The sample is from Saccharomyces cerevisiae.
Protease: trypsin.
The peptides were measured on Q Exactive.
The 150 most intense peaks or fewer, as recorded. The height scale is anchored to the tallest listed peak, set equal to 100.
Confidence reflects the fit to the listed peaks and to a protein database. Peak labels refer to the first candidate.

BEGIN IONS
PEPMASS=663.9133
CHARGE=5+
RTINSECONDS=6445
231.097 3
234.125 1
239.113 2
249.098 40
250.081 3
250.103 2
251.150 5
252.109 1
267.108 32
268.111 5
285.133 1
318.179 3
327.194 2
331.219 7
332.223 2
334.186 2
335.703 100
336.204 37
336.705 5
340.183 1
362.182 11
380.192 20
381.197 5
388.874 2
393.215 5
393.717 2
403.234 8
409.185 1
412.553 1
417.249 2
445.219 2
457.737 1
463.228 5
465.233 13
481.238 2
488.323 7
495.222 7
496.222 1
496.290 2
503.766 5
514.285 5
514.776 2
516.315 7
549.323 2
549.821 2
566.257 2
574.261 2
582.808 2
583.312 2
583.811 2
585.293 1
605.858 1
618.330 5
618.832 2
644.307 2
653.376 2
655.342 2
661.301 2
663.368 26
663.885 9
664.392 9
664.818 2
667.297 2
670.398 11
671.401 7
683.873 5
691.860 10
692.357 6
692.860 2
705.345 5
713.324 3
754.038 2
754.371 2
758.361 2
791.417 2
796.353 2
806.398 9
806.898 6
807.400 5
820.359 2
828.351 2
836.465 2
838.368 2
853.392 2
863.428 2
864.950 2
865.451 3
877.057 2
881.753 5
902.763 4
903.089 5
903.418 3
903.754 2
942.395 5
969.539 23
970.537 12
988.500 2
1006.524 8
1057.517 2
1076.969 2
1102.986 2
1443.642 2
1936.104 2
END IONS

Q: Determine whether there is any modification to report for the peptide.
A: The answer is yes: oxidation on M9.

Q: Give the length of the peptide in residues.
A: Number of residues: 28.

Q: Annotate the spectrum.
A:
* 231.097 = int(TE)
* 239.113 = a2
* 249.098 = b2-H2O
* 250.103 = b2-H2O+i
* 251.150 = int(HL)
* 252.109 = int(HN)
* 267.108 = b2
* 268.111 = b2+i
* 285.133 = int(FH)
* 331.219 = y2
* 332.223 = y2+i
* 335.703 = y5²⁺
* 336.204 = y5²⁺+i
* 336.705 = y5²⁺+2i
* 340.183 = int(PLE)
* 362.182 = b3-H2O
* 380.192 = b3
* 381.197 = b3+i
* 388.874 = y9³⁺
* 393.215 = y6²⁺
* 393.717 = y6²⁺+i
* 412.553 = y10³⁺
* 457.737 = y7²⁺
* 463.228 = b4-H2O
* 481.238 = b4
* 495.222 = int(HIED)
* 496.222 = int(HIED)+i
* 496.290 = int(PLER)
* 514.285 = y8²⁺
* 582.808 = y9²⁺
* 583.312 = y9²⁺+i
* 583.811 = y9²⁺+2i
* 618.330 = y10²⁺
* 618.832 = y10²⁺+i
* 653.376 = y5-NH3
* 667.297 = b6
* 670.398 = y5
* 671.401 = y5+i
* 691.860 = y11²⁺
* 692.357 = y11²⁺+i
* 692.860 = y11²⁺+2i
* 754.038 = y18³⁺
* 754.371 = y18³⁺+i
* 806.398 = y13²⁺
* 806.898 = y13²⁺+i
* 807.400 = y13²⁺+2i
* 820.359 = b8-H2O
* 838.368 = b8
* 902.763 = y23³⁺
* 903.089 = y23³⁺+i
* 903.418 = y23³⁺+2i
* 903.754 = y23³⁺+3i

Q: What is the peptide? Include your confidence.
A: EHLTEGGNM[+15.9949]AFHNHLNDFAHIEDPLERR - almost certain